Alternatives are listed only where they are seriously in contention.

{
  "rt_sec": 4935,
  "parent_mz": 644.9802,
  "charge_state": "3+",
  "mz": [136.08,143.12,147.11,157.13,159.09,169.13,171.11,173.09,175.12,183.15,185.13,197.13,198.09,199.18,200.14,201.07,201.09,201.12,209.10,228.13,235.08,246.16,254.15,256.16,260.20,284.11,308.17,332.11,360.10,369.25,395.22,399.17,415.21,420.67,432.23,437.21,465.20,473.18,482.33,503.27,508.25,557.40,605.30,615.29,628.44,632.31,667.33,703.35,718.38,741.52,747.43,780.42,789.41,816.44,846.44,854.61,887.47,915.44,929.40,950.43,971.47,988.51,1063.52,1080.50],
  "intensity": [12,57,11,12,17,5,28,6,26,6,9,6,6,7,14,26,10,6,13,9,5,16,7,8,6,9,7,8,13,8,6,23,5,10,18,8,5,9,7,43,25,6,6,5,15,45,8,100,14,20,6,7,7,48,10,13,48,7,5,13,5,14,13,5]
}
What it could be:
1. AVC[Nethylmaleimide]MLSNTTAIAEAWAR 99%
Modifications: N-ethylmaleimide on C3; Calculated mass: 1931.9234 Da; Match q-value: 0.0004; Measured neutral mass: 1931.919 Da; Stretches of unproven order: A1-V2, M4-T8
Marked peaks: 703.35 (y6+), 143.12 (a2+), 816.44 (y7+), 887.47 (y8+), 632.31 (y5+), 503.27 (y4+), 171.11 (b2+), 175.12 (y1+), 399.17 (b3+), 432.23 (y3+), 159.09 (W immonium), 246.16 (y2+), 988.51 (y9+), 360.10 (int C[Nethylmaleimide]M), 157.13 (int AI-CO), 201.09 (int AE), 185.13 (int AI), 256.16 (int AIA), 332.11 (int C[Nethylmaleimide]M-CO), 201.12 (int LS), 173.09 (int TA), 415.21 (y3-NH3+), 615.29 (y5-NH3+)
Probable second peptide in the scan: AHVEAPIAGSM[Oxidation]ILAAILLK, 3+, precursor 645.38. Ions: 147.11 (y1+), 209.10 (b2+), 260.20 (y2+), 308.17 (b3+), 437.21 (b4+), 508.25 (b5+), 557.40 (y5+), 605.30 (b6+), 628.44 (y6+), 718.38 (b7+), 741.52 (y7+)

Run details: The sample originates from Rattus norvegicus. Recorded for this sample: material: cardiac mitochondria; treatment: ex vivo ischemia-reperfusion; medium: hyperglycemic Krebs-Henseleit buffer. enzyme=trypsin. The measurements were made on Q Exactive HF.